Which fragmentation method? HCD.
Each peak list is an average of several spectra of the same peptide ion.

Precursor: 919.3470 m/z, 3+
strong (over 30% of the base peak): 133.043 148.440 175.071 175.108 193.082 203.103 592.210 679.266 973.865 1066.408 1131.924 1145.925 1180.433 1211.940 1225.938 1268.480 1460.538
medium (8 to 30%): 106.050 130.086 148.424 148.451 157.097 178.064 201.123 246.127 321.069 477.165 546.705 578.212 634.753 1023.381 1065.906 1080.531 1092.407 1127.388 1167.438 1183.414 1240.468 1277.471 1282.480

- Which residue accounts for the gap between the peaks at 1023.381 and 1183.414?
  The spacing of 160.033 matches cysteine (C) with carbamidomethylation, whose residue mass is 160.031.

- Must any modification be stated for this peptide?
  Yes. Present: carbamidomethylation on C3, carbamidomethylation on C4, carbamidomethylation on C8, carbamidomethylation on C9, carbamidomethylation on C13, carbamidomethylation on C14, carbamidomethylation on C18 and carbamidomethylation on C19.

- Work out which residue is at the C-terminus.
  Serine [S].

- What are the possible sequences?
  {"TTC[+57.0215]C[+57.0215]RPSC[+57.0215]C[+57.0215]ISSC[+57.0215]C[+57.0215]RPSC[+57.0215]C[+57.0215]ISS": 0.99}

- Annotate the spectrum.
  y1 106.050; y2 193.082; y12 1460.538; y20 2+ 1277.471; b2 203.103; b5 679.266; b8 1023.381; b9 1183.414; b9 2+ 592.210; b15 2+ 973.865; b17 2+ 1065.906; b18 2+ 1145.925; b19 2+ 1225.938; b20 2+ 1282.480; y2-H2O 175.071; a2 175.108; internal IS 201.123; internal C[+57.0215]C[+57.0215] 321.069; internal C[+57.0215]C[+57.0215]R 477.165; internal TC[+57.0215]C[+57.0215]R 578.212; immonium C(cam) 133.043; b17 2+ isotope 1066.408

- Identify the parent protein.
  Keratin-associated protein 4-3 (KRTAP4-3, Q9BYR4), residues 37 to 58.

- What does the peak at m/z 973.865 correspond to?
  The signal at m/z 973.865 corresponds to b15 2+, namely the first 15 residues (TTCCRPSCCISSCCR), charge 2+.

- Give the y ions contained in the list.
  y1, y2, y12 and y20.